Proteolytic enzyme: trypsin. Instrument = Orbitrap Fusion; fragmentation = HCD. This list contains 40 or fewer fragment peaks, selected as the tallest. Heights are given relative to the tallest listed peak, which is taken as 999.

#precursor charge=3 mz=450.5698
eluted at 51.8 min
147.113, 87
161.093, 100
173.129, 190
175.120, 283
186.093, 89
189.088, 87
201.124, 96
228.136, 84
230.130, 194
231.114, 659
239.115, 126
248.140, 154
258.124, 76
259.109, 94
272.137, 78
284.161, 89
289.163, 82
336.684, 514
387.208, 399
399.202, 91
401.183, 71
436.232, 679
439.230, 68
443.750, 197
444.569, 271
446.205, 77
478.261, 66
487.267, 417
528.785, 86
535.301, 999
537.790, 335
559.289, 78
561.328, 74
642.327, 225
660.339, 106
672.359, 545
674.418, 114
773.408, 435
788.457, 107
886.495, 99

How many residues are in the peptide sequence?
11 residues in total.

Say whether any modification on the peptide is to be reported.
No, none to report.

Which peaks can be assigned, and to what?
161.09 is int(TS-CO); 173.13 is int(SL-CO); 175.12 is y_1; 189.09 is int(TS); 201.12 is int(SL); 239.12 is int(TH); 248.14 is a_2; 258.12 is b_2-H2O; 259.11 is b_2-NH3; 272.14 is y_2-NH3; 289.16 is y_2; 336.68 is y_5++; 387.21 is y_6++; 399.20 is b_7-H2O++; 436.23 is y_3; 439.23 is int(SLTH); 443.75 is y_7++; 444.57 is parent-H2O+++; 446.21 is b_4-H2O; 478.26 is y_8-H2O++; 487.27 is y_8++; 528.79 is y_9-H2O++; 535.30 is y_4; 537.79 is y_9++; 559.29 is b_5-H2O; 660.34 is b_6-H2O; 672.36 is y_5; 773.41 is y_6; 886.50 is y_7

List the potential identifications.
QFTSLTHVFNR
Estimated confidence: near certain

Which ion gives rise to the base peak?
m/z: 535.301 | Ion: y_4 | Description: the last 4 residues (VFNR), charge 1+

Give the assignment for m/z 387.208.
Ion: y_6++. m/z: 387.208. Corresponds to the last 6 residues (THVFNR), charge 2+.

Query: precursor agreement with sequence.
The theoretical m/z is 450.5702, which gives an error of -0.9 ppm.